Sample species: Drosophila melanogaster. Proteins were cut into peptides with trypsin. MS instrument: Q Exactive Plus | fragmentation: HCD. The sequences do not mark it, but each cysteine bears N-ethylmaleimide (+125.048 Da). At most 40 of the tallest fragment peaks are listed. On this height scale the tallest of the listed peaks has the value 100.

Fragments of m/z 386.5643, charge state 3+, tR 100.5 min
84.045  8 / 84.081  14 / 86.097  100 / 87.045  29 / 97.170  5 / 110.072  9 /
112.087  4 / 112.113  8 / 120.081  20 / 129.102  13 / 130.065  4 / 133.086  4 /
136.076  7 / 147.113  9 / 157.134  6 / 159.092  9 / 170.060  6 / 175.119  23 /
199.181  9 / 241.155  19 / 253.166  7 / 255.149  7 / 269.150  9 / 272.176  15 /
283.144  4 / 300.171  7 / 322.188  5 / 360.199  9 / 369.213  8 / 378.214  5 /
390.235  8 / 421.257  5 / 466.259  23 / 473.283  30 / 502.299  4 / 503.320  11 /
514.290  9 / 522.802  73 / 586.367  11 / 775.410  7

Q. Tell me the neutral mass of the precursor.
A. Applying (m/z − 1.00728) × 3 yields 1156.671 Da.

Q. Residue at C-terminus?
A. Arginine (R)

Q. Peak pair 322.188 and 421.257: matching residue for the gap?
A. The gap comes to 99.069. The residue that fits is valine (V), residue mass 99.068.

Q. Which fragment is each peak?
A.
* 175.119 = y1 +R
* 322.188 = y2 +F
* 421.257 = y3 +V
* 775.410 = y6 +PEQ
* 466.259 = y7++ +R
* 522.802 = y8++ +L
* 514.290 = y8-NH3++
* 199.181 = a2
* 84.045 = immonium E-H2O
* 86.097 = immonium L/I
* 112.087 = immonium R-NH3
* 120.081 = immonium F

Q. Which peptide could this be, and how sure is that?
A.
1. ILRPEQVFR, 0.99

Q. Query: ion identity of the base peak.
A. That's immonium L/I at m/z 86.097, in other words the immonium ion of leucine or isoleucine.